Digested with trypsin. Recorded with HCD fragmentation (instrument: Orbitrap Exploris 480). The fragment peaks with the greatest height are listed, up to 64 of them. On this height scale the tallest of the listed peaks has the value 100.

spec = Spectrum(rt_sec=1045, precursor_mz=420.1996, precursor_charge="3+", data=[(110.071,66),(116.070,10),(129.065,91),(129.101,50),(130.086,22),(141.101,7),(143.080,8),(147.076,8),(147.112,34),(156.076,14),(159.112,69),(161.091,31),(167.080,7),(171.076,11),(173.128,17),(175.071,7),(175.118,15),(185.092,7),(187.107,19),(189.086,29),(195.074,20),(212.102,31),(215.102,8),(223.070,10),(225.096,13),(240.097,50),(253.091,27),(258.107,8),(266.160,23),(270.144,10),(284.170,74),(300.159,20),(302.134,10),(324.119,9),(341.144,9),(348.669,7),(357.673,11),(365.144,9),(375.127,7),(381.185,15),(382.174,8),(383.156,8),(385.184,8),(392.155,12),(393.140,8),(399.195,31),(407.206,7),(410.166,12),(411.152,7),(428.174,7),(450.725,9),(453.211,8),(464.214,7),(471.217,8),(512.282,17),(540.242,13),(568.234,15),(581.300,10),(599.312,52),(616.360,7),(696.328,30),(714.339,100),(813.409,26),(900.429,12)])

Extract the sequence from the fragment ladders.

Precursor neutral mass is 1257.577 Da (m/z 420.1996, charge state 3+).

y series, reading in from the C-terminus, initial value water plus a proton (19.018):
y1 147.112: +128.094 = K
y2 284.170: +137.058 = H
y3 399.195: +115.025 = D
y4 512.282: +113.087 = L/I
y5 599.312: +87.030 = S
y6 714.339: +115.027 = D
y7 813.409: +99.070 = V
y8 900.429: +87.020 = S
What remains between the final y ion and the whole peptide (MH+)? 358.16 = a gap of unknown composition

Partial sequence: {358.16}SVDSLDHK. Mass does not tell L from I, so L stands for either.

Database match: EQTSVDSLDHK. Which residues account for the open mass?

Gap 358.16 -> EQT (358.149)
The peptide's calculated mass is 1257.584 Da.

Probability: 99%
Ion assignments: 110.07 [imm H], 129.10 [y1-18], 130.09 [y1-17], 147.11 [y1], 159.11 [internal SV-28], 161.09 [internal TS-28], 171.08 [internal TS-18], 187.11 [internal SV], 189.09 [internal TS], 215.10 [internal VD], 225.10 [internal DH-28], 240.10 [b2-18], 253.09 [internal DH], 258.11 [b2], 266.16 [y2-18], 284.17 [y2], 300.16 [y5^2], 302.13 [internal SVD], 341.14 [b3-18], 348.67 [y6-18^2], 357.67 [y6^2], 381.19 [y3-18], 382.17 [y3-17], 399.20 [y3], 407.21 [y7^2], 428.17 [b4-18], 450.73 [y8^2], 512.28 [y4], 581.30 [y5-18], 599.31 [y5], 696.33 [y6-18], 714.34 [y6], 813.41 [y7], 900.43 [y8]